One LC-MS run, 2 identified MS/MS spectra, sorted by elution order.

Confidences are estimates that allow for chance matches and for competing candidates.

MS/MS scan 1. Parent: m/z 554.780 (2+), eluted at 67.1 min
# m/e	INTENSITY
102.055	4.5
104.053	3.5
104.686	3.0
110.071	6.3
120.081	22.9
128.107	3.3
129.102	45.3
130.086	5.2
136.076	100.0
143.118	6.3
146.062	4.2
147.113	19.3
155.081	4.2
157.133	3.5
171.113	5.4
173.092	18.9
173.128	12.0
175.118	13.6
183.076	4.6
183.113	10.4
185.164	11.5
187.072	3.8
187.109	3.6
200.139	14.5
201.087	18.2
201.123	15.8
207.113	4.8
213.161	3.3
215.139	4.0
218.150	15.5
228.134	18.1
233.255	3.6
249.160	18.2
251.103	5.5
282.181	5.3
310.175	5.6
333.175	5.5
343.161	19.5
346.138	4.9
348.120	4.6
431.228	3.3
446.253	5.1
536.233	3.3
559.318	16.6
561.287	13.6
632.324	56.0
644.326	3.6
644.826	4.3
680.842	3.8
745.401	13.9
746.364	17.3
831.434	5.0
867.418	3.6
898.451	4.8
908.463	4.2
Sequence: EAYIADLDAK, probability 99%
Elemental formula: C49H77N11O18 | Calculated mass: 1107.5448 Da | Cleavages seen: 7 of 9 | From protein: ATP-citrate synthase (ACLY, P53396) | Termini: one end was not made by the enzyme
Peak labels: 102.055 [a1], 129.102 [y1-H2O], 130.086 [y1-NH3], 136.076 [immonium Y], 147.113 [y1], 173.092 [a2], 183.076 [b2-H2O], 187.072 [int AD], 200.139 [y2-H2O], 201.087 [b2], 201.123 [y2-NH3], 218.150 [y2], 333.175 [y3], 346.138 [b3-H2O], 561.287 [y5], 632.324 [y6], 745.401 [y7], 908.463 [y8]

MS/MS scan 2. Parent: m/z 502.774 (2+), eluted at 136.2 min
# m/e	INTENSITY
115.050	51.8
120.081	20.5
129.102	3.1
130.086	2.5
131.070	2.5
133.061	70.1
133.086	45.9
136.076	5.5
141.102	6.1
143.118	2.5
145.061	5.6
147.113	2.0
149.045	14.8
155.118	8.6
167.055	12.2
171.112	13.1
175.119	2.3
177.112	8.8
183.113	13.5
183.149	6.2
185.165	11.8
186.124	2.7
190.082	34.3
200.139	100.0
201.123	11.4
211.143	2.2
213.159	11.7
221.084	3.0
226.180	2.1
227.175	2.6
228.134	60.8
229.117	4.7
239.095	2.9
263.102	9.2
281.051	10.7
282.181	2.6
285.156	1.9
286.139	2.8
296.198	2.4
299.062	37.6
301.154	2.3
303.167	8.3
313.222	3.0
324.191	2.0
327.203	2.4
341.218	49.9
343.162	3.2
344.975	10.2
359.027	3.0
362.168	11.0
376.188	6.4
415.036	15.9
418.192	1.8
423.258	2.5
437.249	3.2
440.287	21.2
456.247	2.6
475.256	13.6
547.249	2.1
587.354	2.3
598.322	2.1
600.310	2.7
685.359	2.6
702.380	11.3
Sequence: NVLIFDLGGG, probability 98%
Elemental formula: C46H73N11O14 | Calculated mass: 1003.5338 Da | Cleavages seen: 6 of 9 | Termini: one end was not made by the enzyme
Peak labels: 115.050 [y2-H2O], 120.081 [immonium F], 133.061 [y2], 186.124 [a2], 190.082 [y3], 228.134 [int LGG], 285.156 [y4-H2O], 286.139 [int DLG], 303.167 [y4], 327.203 [b3], 343.162 [int DLGG], 376.188 [int IFD], 418.192 [y5], 423.258 [b4-NH3], 440.287 [b4], 547.249 [y6-H2O], 587.354 [b5], 685.359 [b6-NH3], 702.380 [b6]

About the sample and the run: Sample source (organism): Homo sapiens. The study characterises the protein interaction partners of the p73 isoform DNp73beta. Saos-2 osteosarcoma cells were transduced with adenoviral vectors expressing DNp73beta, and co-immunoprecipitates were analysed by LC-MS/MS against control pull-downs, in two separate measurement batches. Recorded for this sample: strain: Saos-2; material: cells; genotype: adenoviral overexpression of DNp73beta; extract: co-immunoprecipitate. Proteolysis was carried out with trypsin. Acquired on Q Exactive HF with HCD.